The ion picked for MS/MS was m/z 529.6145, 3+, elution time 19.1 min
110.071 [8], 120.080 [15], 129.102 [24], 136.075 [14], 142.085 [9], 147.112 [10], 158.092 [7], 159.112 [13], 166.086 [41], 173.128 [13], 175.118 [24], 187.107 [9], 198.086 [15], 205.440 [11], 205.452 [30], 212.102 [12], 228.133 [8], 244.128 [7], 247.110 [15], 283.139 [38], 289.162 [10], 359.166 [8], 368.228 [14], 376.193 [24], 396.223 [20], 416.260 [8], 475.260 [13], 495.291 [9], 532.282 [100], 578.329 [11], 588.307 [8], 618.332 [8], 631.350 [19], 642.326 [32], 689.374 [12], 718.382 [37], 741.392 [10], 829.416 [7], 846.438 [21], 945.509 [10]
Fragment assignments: y1 +R = 175.118; y3 +GG = 289.162; y4 +S = 376.193; y5 +V = 475.260; y6 +G = 532.282; y7 +V = 631.350; y8 +S = 718.382; y9 +Q = 846.438; y10 +V = 945.509; b2 +VM[+15.9949] = 247.110; b6 = 642.326; b7 +V = 741.392; y1-NH3 = 158.092; y4-NH3 = 359.166; y9-NH3 = 829.416; b6-CH4SO = 578.329; SV-CO internal = 159.112; SV internal = 187.107; PN internal = 212.102; VQ internal = 228.133; SVG internal = 244.128; PNA internal = 283.139; PNAI internal = 396.223; PNAIV internal = 495.291
Proposed peptides:
1. VM[+15.9949]PNAIVQSVGVSGGR (prob. 99%)
Formula: C66H115N21O22S
Error: -1.9 ppm
Explained intensity: 66%
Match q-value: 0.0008
Measured neutral mass: 1585.822 Da

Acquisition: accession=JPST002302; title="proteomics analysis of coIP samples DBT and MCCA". Species sampled: Mus musculus. The sample: treatment: anti-DBT antibody pull-down. The proteins had been digested by trypsin. The measurements used Q Exactive as the mass spectrometer and HCD for fragmentation.